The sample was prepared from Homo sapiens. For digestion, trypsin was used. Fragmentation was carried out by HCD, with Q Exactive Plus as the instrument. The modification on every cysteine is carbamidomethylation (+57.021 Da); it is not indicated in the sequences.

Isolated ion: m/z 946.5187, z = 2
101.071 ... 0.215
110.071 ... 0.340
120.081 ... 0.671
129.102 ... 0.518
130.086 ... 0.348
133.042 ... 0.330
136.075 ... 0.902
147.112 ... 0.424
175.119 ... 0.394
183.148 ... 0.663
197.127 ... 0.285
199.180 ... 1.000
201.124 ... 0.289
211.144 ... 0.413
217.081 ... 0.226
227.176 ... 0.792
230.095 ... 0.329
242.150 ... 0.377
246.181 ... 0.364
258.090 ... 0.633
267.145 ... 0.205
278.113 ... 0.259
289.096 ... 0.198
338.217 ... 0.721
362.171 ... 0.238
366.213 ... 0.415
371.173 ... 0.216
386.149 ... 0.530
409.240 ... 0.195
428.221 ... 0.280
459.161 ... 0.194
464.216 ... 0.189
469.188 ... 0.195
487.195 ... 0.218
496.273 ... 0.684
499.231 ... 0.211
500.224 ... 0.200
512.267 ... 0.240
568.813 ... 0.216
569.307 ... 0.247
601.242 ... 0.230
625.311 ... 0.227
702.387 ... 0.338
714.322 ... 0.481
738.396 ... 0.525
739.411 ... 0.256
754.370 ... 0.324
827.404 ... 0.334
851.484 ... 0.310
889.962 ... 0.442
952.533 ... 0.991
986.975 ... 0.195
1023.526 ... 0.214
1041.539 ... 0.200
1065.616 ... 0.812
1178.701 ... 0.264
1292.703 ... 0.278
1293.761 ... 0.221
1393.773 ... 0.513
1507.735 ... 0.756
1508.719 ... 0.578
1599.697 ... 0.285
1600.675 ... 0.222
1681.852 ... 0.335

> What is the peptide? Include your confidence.
LPCQTNIITILESYVK (near certain)

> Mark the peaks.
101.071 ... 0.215 [Q immonium]
110.071 ... 0.340 [n/a]
120.081 ... 0.671 [n/a]
129.102 ... 0.518 [y1-H2O]
130.086 ... 0.348 [y1-NH3]
133.042 ... 0.330 [C(cam) immonium]
136.075 ... 0.902 [Y immonium]
147.112 ... 0.424 [y1]
175.119 ... 0.394 [n/a]
183.148 ... 0.663 [a2]
197.127 ... 0.285 [n/a]
199.180 ... 1.000 [int. II-CO]
201.124 ... 0.289 [n/a]
211.144 ... 0.413 [b2]
217.081 ... 0.226 [int. ES]
227.176 ... 0.792 [int. II]
230.095 ... 0.329 [int. PC-CO]
242.150 ... 0.377 [n/a]
246.181 ... 0.364 [y2]
258.090 ... 0.633 [int. PC]
267.145 ... 0.205 [n/a]
278.113 ... 0.259 [n/a]
289.096 ... 0.198 [int. CQ]
338.217 ... 0.721 [n/a]
362.171 ... 0.238 [n/a]
366.213 ... 0.415 [n/a]
371.173 ... 0.216 [b3]
386.149 ... 0.530 [int. PCQ]
409.240 ... 0.195 [y3]
428.221 ... 0.280 [n/a]
459.161 ... 0.194 [n/a]
464.216 ... 0.189 [n/a]
469.188 ... 0.195 [n/a]
487.195 ... 0.218 [int. PCQT]
496.273 ... 0.684 [y4]
499.231 ... 0.211 [b4]
500.224 ... 0.200 [n/a]
512.267 ... 0.240 [n/a]
568.813 ... 0.216 [n/a]
569.307 ... 0.247 [n/a]
601.242 ... 0.230 [n/a]
625.311 ... 0.227 [y5]
702.387 ... 0.338 [n/a]
714.322 ... 0.481 [b6]
738.396 ... 0.525 [y6]
739.411 ... 0.256 [n/a]
754.370 ... 0.324 [n/a]
827.404 ... 0.334 [b7]
851.484 ... 0.310 [y7]
889.962 ... 0.442 [y15^2+]
952.533 ... 0.991 [y8]
986.975 ... 0.195 [n/a]
1023.526 ... 0.214 [b9-H2O]
1041.539 ... 0.200 [b9]
1065.616 ... 0.812 [y9]
1178.701 ... 0.264 [y10]
1292.703 ... 0.278 [n/a]
1293.761 ... 0.221 [n/a]
1393.773 ... 0.513 [y12]
1507.735 ... 0.756 [n/a]
1508.719 ... 0.578 [n/a]
1599.697 ... 0.285 [n/a]
1600.675 ... 0.222 [n/a]
1681.852 ... 0.335 [y14]

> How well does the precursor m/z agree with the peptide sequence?
Compared with the calculated m/z (946.5135), the error amounts to +5.5 ppm.

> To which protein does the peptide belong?
MSL complex subunit 3 (MSL3, Q8N5Y2), residues 200 to 215.

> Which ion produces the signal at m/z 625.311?
m/z 625.311 is y5: the last 5 residues (ESYVK), charge 1+.